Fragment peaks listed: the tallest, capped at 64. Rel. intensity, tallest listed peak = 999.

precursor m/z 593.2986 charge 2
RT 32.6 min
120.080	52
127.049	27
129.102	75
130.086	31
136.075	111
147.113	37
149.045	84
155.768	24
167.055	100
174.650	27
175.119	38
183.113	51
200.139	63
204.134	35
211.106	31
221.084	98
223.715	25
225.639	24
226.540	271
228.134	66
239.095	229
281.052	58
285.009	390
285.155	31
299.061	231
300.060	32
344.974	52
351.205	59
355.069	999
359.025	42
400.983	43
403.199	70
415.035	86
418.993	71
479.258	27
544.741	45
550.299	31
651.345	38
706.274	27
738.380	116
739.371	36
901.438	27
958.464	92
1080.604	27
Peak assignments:
738.380 → y7
136.075 → Y immonium
958.464 → y9
129.102 → y1-H2O
228.134 → b2
200.139 → a2
351.205 → y3
120.080 → F immonium
651.345 → y6
147.113 → y1
204.134 → y2
130.086 → y1-NH3
211.106 → b2-NH3
285.155 → b3
550.299 → y5
901.438 → y8
479.258 → y4
Top candidate: LNGYSTAQFGK (near certain)
Modified residues: none | Formula: C53H80N14O17 | Error: +0.1 ppm | Share of listed intensity explained: 22% | Bonds covered: 9 of 10 | Order not fixed by the main ion series: L1-N2

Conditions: Sample conditions: material: tomb wall material. The peptides result from digestion with trypsin. Setup: Orbitrap Exploris 480, HCD.